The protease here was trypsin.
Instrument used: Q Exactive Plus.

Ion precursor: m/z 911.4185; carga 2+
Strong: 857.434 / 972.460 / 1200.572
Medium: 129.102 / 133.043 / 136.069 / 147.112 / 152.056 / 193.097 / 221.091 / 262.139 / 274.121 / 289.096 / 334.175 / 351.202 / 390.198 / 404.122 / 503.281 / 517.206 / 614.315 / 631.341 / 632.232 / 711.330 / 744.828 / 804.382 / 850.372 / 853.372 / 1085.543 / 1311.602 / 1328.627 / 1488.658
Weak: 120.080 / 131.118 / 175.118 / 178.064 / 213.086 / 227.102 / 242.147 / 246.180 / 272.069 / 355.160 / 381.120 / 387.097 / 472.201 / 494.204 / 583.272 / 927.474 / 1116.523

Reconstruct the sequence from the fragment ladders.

Precursor record: m/z 911.4185 | charge 2+ | neutral mass 1820.822 Da.

y series, reading in from the C-terminus, initial value water plus a proton (19.018):
y1 147.112: +128.094 = K
y2 262.139: +115.027 = D
y3 390.198: +128.059 = Q
y4 503.281: +113.083 = L/I
y5 631.341: +128.060 = Q
y7 857.434: +226.093 = maybe E + P; order not shown
y8 972.460: +115.026 = D
y9 1085.543: +113.083 = L/I
y10 1200.572: +115.029 = D
y11 1328.627: +128.055 = Q
y12 1488.658: +160.031 = C(+57.02)
Subtracting the last y ion from MH+: 333.17 = unidentified residues

b ladder, read from the N-terminal end, beginning with a proton (1.007):
b2 221.091: +220.084 = maybe G + Y; order not shown
b3 334.175: +113.084 = L/I
b4 494.204: +160.029 = C(+57.02)
b? 850.372: +356.168 = unidentified residues

That gives <220.084>LC(cam)QDLD<226.093>QLQDK; these steps do not settle the rest. L stands for leucine or isoleucine, which have the same mass.

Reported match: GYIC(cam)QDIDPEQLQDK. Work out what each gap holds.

220.084 Da is GY, whose residues add up to 220.085.
226.093 Da is PE, whose residues add up to 226.095.
The peptide's calculated mass is 1820.825 Da.

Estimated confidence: 99%
Peak identities:
147.112,y1
262.139,y2
390.198,y3
503.281,y4
631.341,y5
857.434,y7
972.460,y8
1085.543,y9
1200.572,y10
1328.627,y11
1488.658,y12
744.828,y12^2
221.091,b2
334.175,b3
494.204,b4
850.372,b7
129.102,y1-H2O
614.315,y5-NH3
1311.602,y11-NH3
193.097,a2
213.086,internal DP
227.102,internal PE
242.147,internal QL
274.121,internal IC(cam)
289.096,internal C(cam)Q
355.160,internal PEQ
404.122,internal C(cam)QD
472.201,internal QDID
517.206,internal IC(cam)QD
711.330,internal PEQLQD
133.043,imm. C(cam)